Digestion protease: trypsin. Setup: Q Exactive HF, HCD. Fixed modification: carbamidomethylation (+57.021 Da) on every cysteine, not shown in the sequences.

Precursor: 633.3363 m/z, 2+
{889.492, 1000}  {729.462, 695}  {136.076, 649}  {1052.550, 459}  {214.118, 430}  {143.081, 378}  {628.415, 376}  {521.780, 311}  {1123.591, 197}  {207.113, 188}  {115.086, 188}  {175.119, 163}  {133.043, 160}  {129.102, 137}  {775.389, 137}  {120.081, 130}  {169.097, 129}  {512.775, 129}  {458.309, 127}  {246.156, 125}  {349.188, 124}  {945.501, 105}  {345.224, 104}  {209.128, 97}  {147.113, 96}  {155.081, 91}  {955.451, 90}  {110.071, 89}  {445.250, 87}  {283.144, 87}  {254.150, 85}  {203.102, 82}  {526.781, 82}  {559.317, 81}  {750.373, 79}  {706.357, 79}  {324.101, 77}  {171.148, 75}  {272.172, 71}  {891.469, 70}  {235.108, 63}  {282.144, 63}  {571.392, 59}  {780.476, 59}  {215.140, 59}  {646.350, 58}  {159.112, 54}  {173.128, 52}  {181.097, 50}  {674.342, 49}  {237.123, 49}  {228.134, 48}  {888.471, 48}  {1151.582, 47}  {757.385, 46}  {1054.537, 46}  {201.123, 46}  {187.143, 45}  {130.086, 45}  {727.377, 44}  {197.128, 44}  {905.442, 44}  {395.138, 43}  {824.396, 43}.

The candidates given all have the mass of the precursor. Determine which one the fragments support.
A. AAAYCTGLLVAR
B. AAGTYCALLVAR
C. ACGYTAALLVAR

A, peptide AAAYCTGLLVAR. Ion types: b and y; matched: 14 for A, 7 for B and 5 for C.

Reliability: secure, 99%
Fragment matches: 115.086 (a2), 133.043 (C(cam) immonium), 136.076 (Y immonium), 143.081 (b2), 175.119 (y1), 207.113 (int. AY-CO), 214.118 (b3), 235.108 (int. AY), 246.156 (y2), 324.101 (int. YC), 345.224 (y3), 395.138 (int. AYC), 445.250 (y8^2), 458.309 (y4), 526.781 (y9^2), 571.392 (y5), 628.415 (y6), 729.462 (y7), 889.492 (y8), 1052.550 (y9), 1123.591 (y10)